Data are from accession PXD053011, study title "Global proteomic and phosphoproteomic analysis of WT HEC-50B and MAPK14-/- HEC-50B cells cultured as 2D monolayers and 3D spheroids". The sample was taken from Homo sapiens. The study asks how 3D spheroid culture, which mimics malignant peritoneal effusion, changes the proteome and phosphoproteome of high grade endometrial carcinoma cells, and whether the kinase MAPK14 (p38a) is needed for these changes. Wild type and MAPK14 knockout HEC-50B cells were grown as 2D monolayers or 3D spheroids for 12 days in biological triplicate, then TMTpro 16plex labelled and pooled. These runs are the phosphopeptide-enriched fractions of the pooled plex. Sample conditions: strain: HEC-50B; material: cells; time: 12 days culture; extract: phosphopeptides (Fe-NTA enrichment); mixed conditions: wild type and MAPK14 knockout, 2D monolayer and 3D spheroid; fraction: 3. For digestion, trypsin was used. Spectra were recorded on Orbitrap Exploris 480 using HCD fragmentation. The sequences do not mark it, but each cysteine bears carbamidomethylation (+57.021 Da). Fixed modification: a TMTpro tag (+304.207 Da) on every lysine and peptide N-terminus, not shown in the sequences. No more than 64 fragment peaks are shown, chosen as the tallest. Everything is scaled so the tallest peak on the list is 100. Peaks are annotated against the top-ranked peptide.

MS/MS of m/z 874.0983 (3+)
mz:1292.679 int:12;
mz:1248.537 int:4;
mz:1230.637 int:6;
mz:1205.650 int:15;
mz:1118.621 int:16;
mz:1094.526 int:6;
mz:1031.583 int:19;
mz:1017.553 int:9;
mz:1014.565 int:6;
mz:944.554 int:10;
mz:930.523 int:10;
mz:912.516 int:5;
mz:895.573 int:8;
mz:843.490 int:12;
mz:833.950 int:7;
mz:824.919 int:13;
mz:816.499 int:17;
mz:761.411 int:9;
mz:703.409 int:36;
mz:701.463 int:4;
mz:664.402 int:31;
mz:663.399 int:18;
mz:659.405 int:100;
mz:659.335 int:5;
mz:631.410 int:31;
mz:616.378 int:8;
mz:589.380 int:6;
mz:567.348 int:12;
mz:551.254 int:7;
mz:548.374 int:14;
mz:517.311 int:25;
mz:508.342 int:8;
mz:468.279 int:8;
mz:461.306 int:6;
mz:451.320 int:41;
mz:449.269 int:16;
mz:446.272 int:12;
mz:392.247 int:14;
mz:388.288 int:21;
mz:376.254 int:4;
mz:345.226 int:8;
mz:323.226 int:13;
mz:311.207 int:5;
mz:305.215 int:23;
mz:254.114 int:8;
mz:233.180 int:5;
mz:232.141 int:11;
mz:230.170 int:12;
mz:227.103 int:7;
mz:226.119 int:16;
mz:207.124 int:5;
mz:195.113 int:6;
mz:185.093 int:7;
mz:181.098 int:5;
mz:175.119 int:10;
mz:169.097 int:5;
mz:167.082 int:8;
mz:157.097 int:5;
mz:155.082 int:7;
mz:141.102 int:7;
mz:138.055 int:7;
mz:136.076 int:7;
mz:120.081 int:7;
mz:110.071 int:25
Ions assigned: 155.082 GP internal | 157.097 PS-CO internal | 167.082 PS-H2O internal | 175.119 y1 | 185.093 PS internal | 232.141 y2 | 305.215 intact tag | 345.226 y3 | 392.247 b1 | 446.272 y4 | 449.269 b2 | 517.311 y5 | 616.378 y6 | 631.410 a4 | 659.405 b4 | 703.409 y7 | 816.499 y8 | 843.490 b6 | 912.516 b7-H2O | 930.523 b7 | 944.554 y9 | 1014.565 y10-NH3 | 1017.553 b8 | 1031.583 y10 | 1118.621 y11 | 1205.650 y12 | 1230.637 b11-H3PO4 | 1292.679 y13
Best match: SGPLPSSSGSS(ph)SSSSQLSVATLGR
P(correct): 45%
Could also be: SGPLPSSSGS(ph)SSSSSQLSVATLGR (45%)
The fragments leave the site open.
From protein: Pleckstrin homology-like domain family B member 1 (PHLDB1, Q86UU1)